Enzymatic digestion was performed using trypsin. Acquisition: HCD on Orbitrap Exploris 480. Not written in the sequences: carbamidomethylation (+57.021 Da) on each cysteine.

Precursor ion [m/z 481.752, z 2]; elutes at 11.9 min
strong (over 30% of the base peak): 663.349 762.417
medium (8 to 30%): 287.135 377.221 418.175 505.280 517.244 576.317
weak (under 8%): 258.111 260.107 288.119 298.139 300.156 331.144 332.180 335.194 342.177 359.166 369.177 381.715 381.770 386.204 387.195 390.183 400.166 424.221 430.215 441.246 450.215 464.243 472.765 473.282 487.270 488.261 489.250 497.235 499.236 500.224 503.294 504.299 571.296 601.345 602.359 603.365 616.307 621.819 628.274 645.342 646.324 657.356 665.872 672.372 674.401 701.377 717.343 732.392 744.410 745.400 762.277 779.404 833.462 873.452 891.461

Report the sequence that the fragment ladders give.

The precursor m/z of 481.752 at charge 2+ translates to a neutral mass of 961.489 Da.

In the y series, reading runs from the C-terminus and begins at water plus a proton (19.018):
y? 377.221: +358.203 = an unassigned stretch
y? 505.280: +128.059 = Q
y? 576.317: +71.037 = A
y? 663.349: +87.032 = S
y? 762.417: +99.068 = V
y? 891.461: +129.044 = E
Final y -> MH+: 71.04 = A

The steps fix AEVSAQ[358.203 Da], where a mass stands for residues that they leave open.

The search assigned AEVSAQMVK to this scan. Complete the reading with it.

358.203: MVK, 358.204 by calculation
The whole peptide comes to 961.490 Da, against 961.489 measured.

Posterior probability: 99%
Marked peaks: y3 +MVK at 377.22 | y4 +Q at 505.28 | y5 +A at 576.32 | y6 +S at 663.35 | y6²⁺ at 332.18 | y7 +V at 762.42 | y7²⁺ at 381.72 | y8 +E at 891.46 | b3 +AEV at 300.16 | y4-H2O at 487.27 | y6-H2O at 645.34 | y6-NH3 at 646.32 | y7-H2O at 744.41 | y8-H2O at 873.45 | b4-H2O at 369.18 | int QM at 260.11 | int SAQ at 287.14 | int AQM at 331.14 | int VSAQ at 386.20 | int SAQM at 418.18 | int AQMV at 430.22